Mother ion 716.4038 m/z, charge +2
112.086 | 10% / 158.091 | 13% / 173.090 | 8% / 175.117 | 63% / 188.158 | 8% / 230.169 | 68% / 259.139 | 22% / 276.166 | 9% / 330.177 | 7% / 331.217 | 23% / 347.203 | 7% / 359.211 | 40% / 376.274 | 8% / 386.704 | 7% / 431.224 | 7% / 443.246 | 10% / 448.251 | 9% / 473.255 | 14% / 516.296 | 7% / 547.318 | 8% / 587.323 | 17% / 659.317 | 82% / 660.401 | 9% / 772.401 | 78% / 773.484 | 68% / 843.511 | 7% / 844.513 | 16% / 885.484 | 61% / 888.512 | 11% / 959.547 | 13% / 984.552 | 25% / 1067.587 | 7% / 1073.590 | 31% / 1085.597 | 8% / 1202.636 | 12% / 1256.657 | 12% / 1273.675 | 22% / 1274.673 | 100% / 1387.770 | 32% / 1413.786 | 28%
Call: (tmt)-ENADLIVTATR
Reliability: very strong
Modified residues: a TMT 6/10/11-plex tag on the N-terminus
Formula: C58[13C]4H107N16[15N]O21
Calculated monoisotopic mass: 1430.7932 Da
From protein: UspA domain-containing protein (NEMVEDRAFT_v1g242153, A7S1A8)
Order not shown by the fragments: none
Explained peaks:
112.086,immonium R-NH3
158.091,y(1)-NH3+
173.090,int. TA
175.117,y(1)+
230.169,whole tag
259.139,y(2)-NH3+
276.166,y(2)+
330.177,y(3)-NH3+
331.217,a(1)+
347.203,y(3)+
359.211,b(1)+
431.224,y(4)-NH3+
448.251,y(4)+
473.255,b(2)+
516.296,a(3)+
547.318,y(5)+
659.317,b(4)+
660.401,y(6)+
772.401,b(5)+
773.484,y(7)+
885.484,b(6)+
888.512,y(8)+
959.547,y(9)+
984.552,b(7)+
1067.587,b(8)-H2O+
1073.590,y(10)+
1085.597,b(8)+

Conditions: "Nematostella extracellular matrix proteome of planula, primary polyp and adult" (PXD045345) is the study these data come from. Material from Nematostella vectensis was analysed. Recorded for this sample: material: decellularized mesoglea (extracellular matrix). The sample was digested using trypsin. Tandem mass spectra were obtained on Q Exactive.